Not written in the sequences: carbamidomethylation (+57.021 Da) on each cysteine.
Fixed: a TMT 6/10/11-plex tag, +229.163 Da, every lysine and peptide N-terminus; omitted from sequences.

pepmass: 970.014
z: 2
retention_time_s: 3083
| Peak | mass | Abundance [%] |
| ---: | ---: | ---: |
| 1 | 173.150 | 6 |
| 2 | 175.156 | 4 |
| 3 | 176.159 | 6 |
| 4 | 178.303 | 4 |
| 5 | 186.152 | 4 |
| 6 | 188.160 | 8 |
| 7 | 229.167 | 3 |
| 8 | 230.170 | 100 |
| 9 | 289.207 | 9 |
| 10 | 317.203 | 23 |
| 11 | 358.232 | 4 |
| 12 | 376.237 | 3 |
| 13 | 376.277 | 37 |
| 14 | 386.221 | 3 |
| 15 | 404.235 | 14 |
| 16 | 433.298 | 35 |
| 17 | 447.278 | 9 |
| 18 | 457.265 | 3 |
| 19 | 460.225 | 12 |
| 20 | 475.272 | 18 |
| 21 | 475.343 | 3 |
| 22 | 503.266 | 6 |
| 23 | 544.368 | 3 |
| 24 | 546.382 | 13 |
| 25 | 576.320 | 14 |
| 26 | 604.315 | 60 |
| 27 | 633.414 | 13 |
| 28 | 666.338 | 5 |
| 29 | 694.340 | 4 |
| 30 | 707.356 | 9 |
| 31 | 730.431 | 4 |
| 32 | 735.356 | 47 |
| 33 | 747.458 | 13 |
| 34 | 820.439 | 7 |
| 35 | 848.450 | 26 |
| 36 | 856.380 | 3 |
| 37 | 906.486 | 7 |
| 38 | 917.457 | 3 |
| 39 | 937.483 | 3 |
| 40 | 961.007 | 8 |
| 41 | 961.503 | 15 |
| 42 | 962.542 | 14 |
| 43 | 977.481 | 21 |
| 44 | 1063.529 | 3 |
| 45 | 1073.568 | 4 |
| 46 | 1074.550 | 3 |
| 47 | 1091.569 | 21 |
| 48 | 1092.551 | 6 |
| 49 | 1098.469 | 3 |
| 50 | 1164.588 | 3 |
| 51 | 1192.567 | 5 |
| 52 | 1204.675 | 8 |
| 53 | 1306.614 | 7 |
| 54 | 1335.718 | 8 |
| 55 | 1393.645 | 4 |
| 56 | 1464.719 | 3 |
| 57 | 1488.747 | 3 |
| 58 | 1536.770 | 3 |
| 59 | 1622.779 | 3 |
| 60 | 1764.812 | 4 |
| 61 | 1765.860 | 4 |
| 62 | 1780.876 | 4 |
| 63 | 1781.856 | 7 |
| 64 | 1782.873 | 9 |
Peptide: SSAEMIENTNSLGK, probability 99%
Mods: only the fixed ones; Molecular formula: C75[13C]8H141N19[15N]2O29S; Bond coverage: 11 of 13; Measured neutral mass: 1938.013 Da; Order not shown by the fragments: I6-E7, N8-T9
Identified fragments: y1+ 376.277, y2+ 433.298, y3+ 546.382, y4+ 633.414, y5+ 747.458, y7+ 962.542, y9+ 1204.675, y10+ 1335.718, b1+ 317.203, b2+ 404.235, b3+ 475.272, b4+ 604.315, b5+ 735.356, b7+ 977.481, b9+ 1192.567, b10+ 1306.614, b11+ 1393.645, y5-NH3+ 730.431, b2-H2O+ 386.221, b3-H2O+ 457.265, a1+ 289.207, a2+ 376.237, a3+ 447.278, a4+ 576.320, a5+ 707.356, prec-H2O++ 961.007, prec-NH3++ 961.503, whole tag 230.170

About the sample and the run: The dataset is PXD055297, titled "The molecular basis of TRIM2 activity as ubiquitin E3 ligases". Species listed for the study: Homo sapiens and Mus musculus. Experimental condition: method: TMT isobaric labelling, high pH reversed-phase fractionation, nanoLC-MS/MS DDA; fraction: fraction 10. Enzyme: trypsin. The experiment used HCD for fragmentation.